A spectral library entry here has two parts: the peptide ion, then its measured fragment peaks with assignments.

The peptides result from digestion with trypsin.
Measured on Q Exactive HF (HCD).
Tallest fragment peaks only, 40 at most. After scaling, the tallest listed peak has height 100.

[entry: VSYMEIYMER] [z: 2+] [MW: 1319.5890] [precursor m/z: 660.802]
159.092;5
159.113;24 [a2]
175.119;22 [y1]
187.108;19 [b2]
219.113;13
221.096;5
223.108;11 [int(SY-CO)]
249.090;13
251.103;9 [int(SY)]
261.090;14 [int(ME)]
267.116;30 [int(YM-CO)]
289.161;5
295.111;10 [int(YM)]
304.162;7 [y2]
332.160;34 [b3-H2O]
350.171;16 [b3]
424.154;12 [int(YME)]
435.203;14 [y3]
501.246;7
511.186;7 [int(SYME)]
598.265;57 [y4]
608.331;22
614.328;11
647.346;6
709.326;6
711.350;54 [y5]
713.402;8
746.416;10
787.420;7
796.358;10
800.430;18
822.381;9 [y6-H2O]
840.392;100 [y6]
845.486;8
971.432;73 [y7]
986.511;13
1073.542;19
1134.495;51 [y8]
1203.514;6 [y9-H2O]
1221.526;41 [y9]
END
Confidence: 0.99

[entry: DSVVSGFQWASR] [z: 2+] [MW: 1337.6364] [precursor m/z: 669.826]
159.112;3 [int(SV-CO)]
171.149;4 [int(VV-CO)]
175.071;4 [a2]
175.119;4 [y1]
185.055;5 [b2-H2O]
187.108;5 [int(SV)]
199.144;4 [int(VV)]
203.066;12 [b2]
256.129;7
262.151;7 [y2]
268.166;1 [int(SVV-H2O)]
274.139;4 [a3]
284.124;60 [b3-H2O]
284.161;1
286.176;1 [int(SVV)]
302.134;39 [b3]
333.188;7 [y3]
353.146;1
359.028;2
361.026;2
371.157;3
373.208;2 [a4]
383.192;2 [b4-H2O]
389.167;2
401.202;7 [b4]
410.167;1
428.178;2
460.241;1 [a5]
470.225;2 [b5-H2O]
488.234;2 [b5]
519.267;12 [y4]
647.326;11 [y5]
794.394;12 [y6]
851.415;42 [y7]
920.437;4 [y8-H2O]
938.447;100 [y8]
1019.510;1 [y9-H2O]
1020.499;1
1037.515;50 [y9]
1136.581;2 [y10]
END
Confidence: 0.99